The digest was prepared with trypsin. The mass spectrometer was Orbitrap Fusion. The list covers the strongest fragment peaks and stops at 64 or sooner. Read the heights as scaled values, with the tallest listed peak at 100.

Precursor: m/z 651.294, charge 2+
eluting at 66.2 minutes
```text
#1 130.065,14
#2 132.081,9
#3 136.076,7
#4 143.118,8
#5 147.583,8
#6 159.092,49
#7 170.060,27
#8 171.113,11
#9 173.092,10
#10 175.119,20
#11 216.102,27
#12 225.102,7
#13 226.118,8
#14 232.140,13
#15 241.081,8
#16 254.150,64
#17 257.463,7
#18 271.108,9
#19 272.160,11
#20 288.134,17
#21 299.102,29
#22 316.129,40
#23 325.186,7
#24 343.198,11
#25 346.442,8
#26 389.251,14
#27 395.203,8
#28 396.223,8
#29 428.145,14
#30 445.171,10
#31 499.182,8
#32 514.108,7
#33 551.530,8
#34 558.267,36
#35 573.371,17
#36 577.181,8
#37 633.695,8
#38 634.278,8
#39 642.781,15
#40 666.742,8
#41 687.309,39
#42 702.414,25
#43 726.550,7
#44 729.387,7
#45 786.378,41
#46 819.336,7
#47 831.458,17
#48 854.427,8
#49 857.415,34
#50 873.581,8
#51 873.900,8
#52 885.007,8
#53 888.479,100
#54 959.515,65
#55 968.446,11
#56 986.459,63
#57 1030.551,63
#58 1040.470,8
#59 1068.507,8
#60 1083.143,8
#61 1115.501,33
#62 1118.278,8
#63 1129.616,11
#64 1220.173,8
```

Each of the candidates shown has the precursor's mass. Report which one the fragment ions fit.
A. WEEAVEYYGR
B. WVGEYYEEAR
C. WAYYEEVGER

Answer: A
Matched fragment ions of the b and y series: 11 for A, 2 for B and 2 for C.

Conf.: firm
Fragment assignments: y1 175.119, y2 232.140, y3 395.203, y4 558.267, y5 687.309, y6 786.378, y7 857.415, y8 986.459, y9 1115.501, b2 316.129, b3 445.171, y8-18 968.446, a2 288.134, precursor-17^2 642.781, immonium Y 136.076, immonium W 159.092